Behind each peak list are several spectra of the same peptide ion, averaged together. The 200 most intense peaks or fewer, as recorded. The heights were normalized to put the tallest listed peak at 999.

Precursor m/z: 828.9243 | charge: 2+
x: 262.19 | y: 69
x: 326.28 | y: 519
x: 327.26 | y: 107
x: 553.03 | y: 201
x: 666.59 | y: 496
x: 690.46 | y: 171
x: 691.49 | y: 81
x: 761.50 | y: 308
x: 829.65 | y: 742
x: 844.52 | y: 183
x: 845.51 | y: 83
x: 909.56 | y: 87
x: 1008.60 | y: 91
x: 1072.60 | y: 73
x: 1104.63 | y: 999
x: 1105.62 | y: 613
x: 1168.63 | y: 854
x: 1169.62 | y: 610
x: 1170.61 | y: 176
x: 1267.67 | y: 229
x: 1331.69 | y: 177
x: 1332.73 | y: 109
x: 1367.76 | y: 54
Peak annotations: y2 = 262.19, y7 = 690.46, y8 = 761.50, y11 = 1168.63, y12 = 1331.69, y12++ = 666.59, b3 = 326.28, a13 = 1367.76, y7 isotope = 691.49, y11 isotope = 1169.62, y12 isotope = 1332.73
Interpretation: LLVYPYM[Oxidation]ANGSVASR, probability 0.90
Molecular formula: C74H117N19O22S; Calculated mass: 1655.8341 Da; Bond coverage: 5 of 14; Residues the ladder does not order: L1-V3, P5-M7, N9-A13, S14-R15

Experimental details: The biological material was derived from Zea mays. Fragmentation was done with HCD. Fragments were measured at unit resolution, so match them within 0.5 m/z.